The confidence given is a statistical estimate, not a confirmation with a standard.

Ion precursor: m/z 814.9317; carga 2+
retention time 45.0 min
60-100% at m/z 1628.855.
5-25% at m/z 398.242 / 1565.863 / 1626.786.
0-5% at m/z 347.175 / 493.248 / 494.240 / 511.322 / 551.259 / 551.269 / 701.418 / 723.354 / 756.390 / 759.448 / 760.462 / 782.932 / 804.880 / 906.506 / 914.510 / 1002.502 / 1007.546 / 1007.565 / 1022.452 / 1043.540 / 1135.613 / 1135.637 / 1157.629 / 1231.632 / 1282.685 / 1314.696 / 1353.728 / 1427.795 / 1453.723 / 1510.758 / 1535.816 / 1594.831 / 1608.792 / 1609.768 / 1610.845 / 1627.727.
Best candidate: M(+15.99)KAFGATFFTIPGPK, probability 0.99
Modified residues: oxidation on M1; Elemental formula: C78H117N17O19S; Error: +3.4 ppm; Matched intensity: 66%; Backbone bonds with an ion: 9 of 14; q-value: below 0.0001; Precursor neutral mass: 1627.849 Da
Fragment matches:
- 347.175: b3
- 398.242: y4
- 494.240: b4
- 511.322: y5
- 551.259: b10-NH3++
- 551.269: b5
- 723.354: b7
- 759.448: y7
- 782.932: precursor-CH4SO++
- 906.506: y8
- 1007.565: y9
- 1135.613: y11
- 1231.632: b11
- 1282.685: y12
- 1353.728: y13
- 1628.855: precursor

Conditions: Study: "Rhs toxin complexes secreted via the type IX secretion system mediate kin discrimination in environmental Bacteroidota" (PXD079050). The sample comes from Chryseobacterium nematophagum. Experimental condition: material: culture supernatant (secreted proteins); genotype: wild type; time: overnight culture; extract: TCA precipitation. Enzyme used for proteolysis: trypsin. The experiment used timsTOF HT as its mass spectrometer.